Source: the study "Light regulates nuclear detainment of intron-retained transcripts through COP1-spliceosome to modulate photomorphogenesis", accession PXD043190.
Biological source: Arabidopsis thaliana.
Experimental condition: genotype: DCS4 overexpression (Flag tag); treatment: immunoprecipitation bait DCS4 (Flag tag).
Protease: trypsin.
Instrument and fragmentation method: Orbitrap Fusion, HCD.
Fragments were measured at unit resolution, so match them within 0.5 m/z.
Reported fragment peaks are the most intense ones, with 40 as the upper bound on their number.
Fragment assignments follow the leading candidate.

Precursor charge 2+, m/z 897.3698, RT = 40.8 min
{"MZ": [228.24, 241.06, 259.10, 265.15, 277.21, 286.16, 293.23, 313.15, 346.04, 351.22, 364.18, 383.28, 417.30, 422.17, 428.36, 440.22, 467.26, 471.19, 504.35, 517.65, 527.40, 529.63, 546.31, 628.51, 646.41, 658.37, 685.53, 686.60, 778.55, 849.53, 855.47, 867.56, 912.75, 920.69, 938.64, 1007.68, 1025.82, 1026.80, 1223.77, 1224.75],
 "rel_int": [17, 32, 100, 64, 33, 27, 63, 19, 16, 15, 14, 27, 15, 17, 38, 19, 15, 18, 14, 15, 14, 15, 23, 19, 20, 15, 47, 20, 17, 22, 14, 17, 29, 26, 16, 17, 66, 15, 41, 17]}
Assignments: 277.21 (y_2), 440.22 (y_3), 265.15 (b_2), 867.56 (b_10), 938.64 (b_11), 849.53 (b_10-H2O), 351.22 (a_4), 422.17 (a_5 or y_3-H2O)
Top candidate: YTGGASGDSAASESLYEE
Match confidence: 90%
PTMs: none; Formula: C74H108N18O34; Calculated monoisotopic mass: 1792.7275 Da; Cleavages seen: 5 of 17; From protein: Fructose-bisphosphate aldolase 5, cytosolic (FBA5, O65581); Location: 337-354; Taxon: Arabidopsis thaliana; Precursor neutral mass: 1792.725 Da; Cleavage: one end was not made by the enzyme; Residues whose order the peaks leave open: Y1-T2, G3-A10, S12-L15